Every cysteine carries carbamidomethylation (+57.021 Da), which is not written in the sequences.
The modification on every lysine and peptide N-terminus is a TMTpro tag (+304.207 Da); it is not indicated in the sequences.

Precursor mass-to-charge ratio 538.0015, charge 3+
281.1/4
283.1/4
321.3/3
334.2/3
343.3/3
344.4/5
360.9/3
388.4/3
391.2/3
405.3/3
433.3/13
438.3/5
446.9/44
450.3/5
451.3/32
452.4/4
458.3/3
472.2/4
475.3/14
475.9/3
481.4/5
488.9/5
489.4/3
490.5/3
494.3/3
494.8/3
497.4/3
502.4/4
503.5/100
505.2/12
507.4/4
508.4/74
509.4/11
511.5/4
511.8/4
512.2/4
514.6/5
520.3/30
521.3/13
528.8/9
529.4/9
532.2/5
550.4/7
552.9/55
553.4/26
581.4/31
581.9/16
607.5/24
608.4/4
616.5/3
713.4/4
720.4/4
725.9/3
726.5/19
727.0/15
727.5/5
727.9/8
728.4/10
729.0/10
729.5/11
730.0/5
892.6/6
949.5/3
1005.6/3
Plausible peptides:
1. LAGSTTGIVGK [0.65]
2. STLTNALVGK [0.15]
3. none of these [0.20]
Observed mass: 1610.983 Da
Identified fragments (best match): y1-H2O = 433.3, b7 2+ = 446.9, y1 = 451.3, y1 isotope = 452.4, b2 = 489.4, b8 2+ = 503.5, y2 = 508.4, y2 isotope = 509.4, b9 2+ = 552.9, b10 2+ = 581.4, y3 = 607.5, y3 isotope = 608.4, y4 = 720.4, b7 = 892.6, b8 = 1005.6

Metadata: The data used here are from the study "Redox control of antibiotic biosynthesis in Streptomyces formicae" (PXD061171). Origin (species): Streptomyces formicae. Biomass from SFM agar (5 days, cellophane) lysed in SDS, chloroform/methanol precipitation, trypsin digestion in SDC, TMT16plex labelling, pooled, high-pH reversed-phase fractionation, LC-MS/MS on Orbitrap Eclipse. The peptides come from proteins digested with trypsin. Measured on Orbitrap Eclipse (CID). MS2 resolution: low (0.5 m/z tolerance).